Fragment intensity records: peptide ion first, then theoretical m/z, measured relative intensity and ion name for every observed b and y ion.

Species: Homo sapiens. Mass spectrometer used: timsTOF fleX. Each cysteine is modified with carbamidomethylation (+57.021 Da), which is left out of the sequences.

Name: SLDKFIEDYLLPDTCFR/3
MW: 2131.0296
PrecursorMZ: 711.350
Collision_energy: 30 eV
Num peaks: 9
511.260 43 y8^2
795.345 47 y6
908.429 96 y7
948.467 51 b8
1021.514 43 y8
1111.531 67 b9
1184.577 47 y9
1224.615 24 b10
1337.699 100 b11

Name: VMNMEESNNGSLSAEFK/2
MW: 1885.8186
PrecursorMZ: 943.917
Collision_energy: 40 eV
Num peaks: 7
821.317 68 b7
935.360 26 b8
952.473 29 y9
1049.403 79 b9
1066.516 61 y10
1153.548 100 y11
1411.634 37 y13

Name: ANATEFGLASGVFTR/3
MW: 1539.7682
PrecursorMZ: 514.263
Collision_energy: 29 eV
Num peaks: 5
487.215 50 b5
737.394 100 y7
875.426 67 b9
907.500 17 y9
1054.568 85 y10